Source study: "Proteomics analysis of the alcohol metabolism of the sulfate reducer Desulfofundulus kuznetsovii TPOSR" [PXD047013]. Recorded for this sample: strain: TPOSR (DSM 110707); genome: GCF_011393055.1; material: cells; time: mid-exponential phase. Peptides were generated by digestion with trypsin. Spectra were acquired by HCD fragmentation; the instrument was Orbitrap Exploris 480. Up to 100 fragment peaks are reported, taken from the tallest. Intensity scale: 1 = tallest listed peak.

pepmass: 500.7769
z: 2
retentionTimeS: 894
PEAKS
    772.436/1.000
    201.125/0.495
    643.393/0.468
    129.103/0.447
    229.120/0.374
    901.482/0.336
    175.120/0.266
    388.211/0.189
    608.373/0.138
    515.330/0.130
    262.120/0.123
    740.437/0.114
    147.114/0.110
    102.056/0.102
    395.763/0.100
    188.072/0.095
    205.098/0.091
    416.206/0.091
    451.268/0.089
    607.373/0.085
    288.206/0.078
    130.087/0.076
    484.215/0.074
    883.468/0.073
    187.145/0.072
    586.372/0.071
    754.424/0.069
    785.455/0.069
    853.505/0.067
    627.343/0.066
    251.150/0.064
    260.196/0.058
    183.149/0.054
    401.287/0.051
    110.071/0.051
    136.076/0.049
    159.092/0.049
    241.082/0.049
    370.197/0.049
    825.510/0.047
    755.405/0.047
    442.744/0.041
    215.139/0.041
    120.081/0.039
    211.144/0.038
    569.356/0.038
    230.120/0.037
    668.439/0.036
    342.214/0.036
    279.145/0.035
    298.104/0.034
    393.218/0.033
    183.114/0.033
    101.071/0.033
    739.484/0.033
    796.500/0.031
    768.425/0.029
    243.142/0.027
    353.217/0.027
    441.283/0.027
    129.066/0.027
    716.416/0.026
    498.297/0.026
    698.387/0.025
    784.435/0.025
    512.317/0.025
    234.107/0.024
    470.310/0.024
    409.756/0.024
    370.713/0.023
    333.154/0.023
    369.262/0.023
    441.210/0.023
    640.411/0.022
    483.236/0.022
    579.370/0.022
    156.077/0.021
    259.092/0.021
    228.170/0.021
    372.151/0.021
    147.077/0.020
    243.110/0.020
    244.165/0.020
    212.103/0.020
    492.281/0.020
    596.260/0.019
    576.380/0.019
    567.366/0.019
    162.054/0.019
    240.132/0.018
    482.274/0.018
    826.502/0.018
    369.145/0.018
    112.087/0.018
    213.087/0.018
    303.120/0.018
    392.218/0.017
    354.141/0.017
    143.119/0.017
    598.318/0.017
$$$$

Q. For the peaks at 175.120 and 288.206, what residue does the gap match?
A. The difference is 113.086, which corresponds to leucine or isoleucine (L/I), residue mass 113.084.

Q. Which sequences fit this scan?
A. VEEGANIIR
Confidence: very high

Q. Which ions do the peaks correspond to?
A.
m/z 175.12: y1
m/z 288.21: y2
m/z 401.29: y3
m/z 515.33: y4
m/z 586.37: y5
m/z 643.39: y6
m/z 772.44: y7
m/z 901.48: y8
m/z 229.12: b2
m/z 498.30: y4-NH3
m/z 754.42: y7-H2O
m/z 755.41: y7-NH3
m/z 883.47: y8-H2O
m/z 201.13: a2
m/z 101.07: int(GA-CO)
m/z 129.07: int(GA)
m/z 241.08: int(EE-H2O)
m/z 243.11: int(GAN)
m/z 259.09: int(EE)
m/z 372.15: int(EGAN)
m/z 102.06: imm E
m/z 112.09: imm R-NH3

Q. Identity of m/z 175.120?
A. m/z 175.120 is y1: the last residue (R), charge 1+.

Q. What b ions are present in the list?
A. b2.